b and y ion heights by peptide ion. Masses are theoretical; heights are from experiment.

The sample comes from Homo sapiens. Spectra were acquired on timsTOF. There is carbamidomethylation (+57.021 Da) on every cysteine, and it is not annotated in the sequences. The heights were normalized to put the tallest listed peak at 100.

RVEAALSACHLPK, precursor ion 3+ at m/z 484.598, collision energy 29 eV
  244.166, Intensität 13 [y2]
  385.219, Intensität 13 [b3]
  406.708, Intensität 21 [y7++]
  456.257, Intensität 24 [b4]
  494.309, Intensität 18 [y4]
  527.294, Intensität 100 [b5]
  534.287, Intensität 20 [y10++]
  548.272, Intensität 17 [b10++]
  604.814, Intensität 24 [b11++]
  640.378, Intensität 24 [b6]
  654.339, Intensität 13 [y5]
  725.376, Intensität 36 [y6]
  727.410, Intensität 9 [b7]
  798.447, Intensität 15 [b8]
  812.408, Intensität 18 [y7]
  925.492, Intensität 14 [y8]
  958.477, Intensität 11 [b9]
  1095.536, Intensität 13 [b10]